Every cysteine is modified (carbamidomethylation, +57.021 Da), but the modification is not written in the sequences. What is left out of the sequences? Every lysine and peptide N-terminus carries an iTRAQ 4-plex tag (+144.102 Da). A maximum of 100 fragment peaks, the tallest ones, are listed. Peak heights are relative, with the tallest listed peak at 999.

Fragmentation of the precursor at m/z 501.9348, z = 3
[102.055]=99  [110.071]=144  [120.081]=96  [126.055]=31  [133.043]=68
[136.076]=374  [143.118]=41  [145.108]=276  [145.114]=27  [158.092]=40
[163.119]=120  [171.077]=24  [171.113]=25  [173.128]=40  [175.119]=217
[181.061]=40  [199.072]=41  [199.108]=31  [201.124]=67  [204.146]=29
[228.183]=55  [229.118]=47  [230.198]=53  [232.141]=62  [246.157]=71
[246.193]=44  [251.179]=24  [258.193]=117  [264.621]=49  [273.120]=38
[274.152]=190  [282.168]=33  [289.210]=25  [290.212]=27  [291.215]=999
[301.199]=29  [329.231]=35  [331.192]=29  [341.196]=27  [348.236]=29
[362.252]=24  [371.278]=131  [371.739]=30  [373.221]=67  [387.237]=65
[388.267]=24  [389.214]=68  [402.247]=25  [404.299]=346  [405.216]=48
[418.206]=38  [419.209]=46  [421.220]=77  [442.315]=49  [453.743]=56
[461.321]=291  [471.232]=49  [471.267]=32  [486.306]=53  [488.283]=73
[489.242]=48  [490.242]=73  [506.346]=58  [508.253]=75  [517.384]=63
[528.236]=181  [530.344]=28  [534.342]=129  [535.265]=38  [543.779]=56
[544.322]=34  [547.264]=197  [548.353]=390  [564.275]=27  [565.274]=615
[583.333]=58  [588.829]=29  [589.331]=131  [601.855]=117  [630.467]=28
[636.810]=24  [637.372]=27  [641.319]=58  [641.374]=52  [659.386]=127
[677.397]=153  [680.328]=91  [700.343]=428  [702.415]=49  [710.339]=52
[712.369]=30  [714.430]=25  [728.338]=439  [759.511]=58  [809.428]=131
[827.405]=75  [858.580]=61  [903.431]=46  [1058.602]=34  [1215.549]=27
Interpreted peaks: y1 +K = 291.215 | y2 +L = 404.299 | y3 +G = 461.321 | y4 +S = 548.353 | y5 +E = 677.397 | b1 +E = 274.152 | b2 +F = 421.220 | b3 +S = 508.253 | b4 +G = 565.274 | b5 +Y = 728.338 | b6 +V = 827.405 | y4-18 = 530.344 | y5-18 = 659.386 | b3-18 = 490.242 | b4-18 = 547.264 | a1 = 246.157 | a5 = 700.343 | internal GL-28 = 143.118 | internal GL = 171.113 | internal VE-28 = 201.124 | internal VE = 229.118 | imm. E = 102.055 | imm. F = 120.081 | imm. Y = 136.076 | intact tag = 145.108
Suggested sequence: EFSGYVESGLK, secure, 99%
Chemical formula: C63[13C]6H106N14[15N]2O21
Bond coverage: 10 of 10

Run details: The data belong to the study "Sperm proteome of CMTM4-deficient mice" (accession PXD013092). The biological material was derived from Mus musculus. Sample conditions: material: sperm; itraq mix: Cmtm4 knockout and wild type. Digestion: trypsin. The data come from Q Exactive.